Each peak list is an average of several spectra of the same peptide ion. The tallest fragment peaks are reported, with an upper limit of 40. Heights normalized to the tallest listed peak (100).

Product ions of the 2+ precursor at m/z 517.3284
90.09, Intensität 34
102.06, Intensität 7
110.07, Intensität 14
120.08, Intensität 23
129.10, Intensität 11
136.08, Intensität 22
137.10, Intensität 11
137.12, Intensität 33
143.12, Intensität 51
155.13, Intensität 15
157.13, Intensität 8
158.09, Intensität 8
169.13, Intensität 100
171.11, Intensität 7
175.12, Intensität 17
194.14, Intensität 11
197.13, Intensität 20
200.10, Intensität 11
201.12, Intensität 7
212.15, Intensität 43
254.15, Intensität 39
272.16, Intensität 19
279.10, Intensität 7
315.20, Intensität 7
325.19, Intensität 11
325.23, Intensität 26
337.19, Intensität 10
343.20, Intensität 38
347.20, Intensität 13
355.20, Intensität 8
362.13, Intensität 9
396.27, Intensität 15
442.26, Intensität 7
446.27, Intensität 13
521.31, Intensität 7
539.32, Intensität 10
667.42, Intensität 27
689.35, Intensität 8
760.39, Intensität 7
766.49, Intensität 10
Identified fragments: y1 (155.13); y2 (212.15); y3 (325.23); y4 (396.27); y7 (667.42); y8 (766.49); b2 (171.11); y1-H2O (137.12); y2-H2O (194.14); a2 (143.12); internal-PVG (254.15); internal-GTL (272.16); internal-GTLA (343.20); internal-PVGT (355.20); internal-PVGTLA (539.32)
Top hit: GIPVGTLAIGK(+8.01), 0.99
PTMs: a heavy SILAC label on K11 | Elemental formula: C41[13C]6H84N10[15N]2O13 | Bond coverage: 7 of 10 | Protein match: N5-carboxyaminoimidazole ribonucleotide mutase (purE, P0AG18) | Organism: Escherichia coli | Residues the ladder does not order: G1-I2, G5-L7

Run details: Sample origin: Escherichia coli. Fragment ions were generated by HCD.